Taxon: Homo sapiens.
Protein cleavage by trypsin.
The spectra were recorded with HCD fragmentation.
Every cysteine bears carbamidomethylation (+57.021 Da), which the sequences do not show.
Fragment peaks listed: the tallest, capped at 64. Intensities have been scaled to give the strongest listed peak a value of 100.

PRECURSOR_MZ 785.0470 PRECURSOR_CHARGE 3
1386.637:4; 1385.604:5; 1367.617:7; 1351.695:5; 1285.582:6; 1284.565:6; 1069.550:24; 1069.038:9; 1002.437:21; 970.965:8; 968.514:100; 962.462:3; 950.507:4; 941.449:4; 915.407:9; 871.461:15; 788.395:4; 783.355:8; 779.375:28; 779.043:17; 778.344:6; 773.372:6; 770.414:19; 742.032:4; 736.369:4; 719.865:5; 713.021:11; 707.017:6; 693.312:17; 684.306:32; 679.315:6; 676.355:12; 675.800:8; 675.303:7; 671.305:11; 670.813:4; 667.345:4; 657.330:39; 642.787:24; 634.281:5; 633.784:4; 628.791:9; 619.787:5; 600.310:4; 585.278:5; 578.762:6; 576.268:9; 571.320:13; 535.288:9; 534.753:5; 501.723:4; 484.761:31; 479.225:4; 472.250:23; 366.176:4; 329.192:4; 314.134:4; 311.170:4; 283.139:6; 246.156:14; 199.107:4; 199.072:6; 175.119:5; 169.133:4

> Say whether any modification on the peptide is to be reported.
Yes, specifically acetylation on the N-terminus.

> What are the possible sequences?
[Acetyl]-SSPVNNHHSPGQTPTLGQPEAR
Estimated confidence: 0.99

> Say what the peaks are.
175.119 [y1 +R], 246.156 [y2 +A], 472.250 [y4 +PE], 600.310 [y5 +Q], 657.330 [y6 +G], 770.414 [y7 +L], 871.461 [y8 +T], 968.514 [y9 +P], 484.761 [y9++], 535.288 [y10++ +T], 1351.695 [y13 +PGQ], 676.355 [y13++], 719.865 [y14++ +S], 788.395 [y15++ +H], 970.965 [y18++ +NNH], 1069.038 [y20++ +PV], 713.021 [y20+++], 742.032 [y21+++ +S], 314.134 [b3 +[Acetyl]-SSP], 778.344 [b7], 915.407 [b8 +H], 1002.437 [b9 +S], 501.723 [b9++], 578.762 [b11++ +PG], 1284.565 [b12 +Q], 642.787 [b12++], 1385.604 [b13 +T], 693.312 [b13++], 941.449 [b18++], 950.507 [y9-H2O], 667.345 [y13-H2O++], 962.462 [y18-NH3++], 199.072 [b2-H2O], 633.784 [b12-H2O++], 634.281 [b12-NH3++], 1367.617 [b13-H2O], 684.306 [b13-H2O++], 783.355 [b15-H2O++], 779.043 [p-H2O+++], 779.375 [p-NH3+++], 199.107 [int(TP)], 283.139 [int(PGQ)], 311.170 [int(PVN)]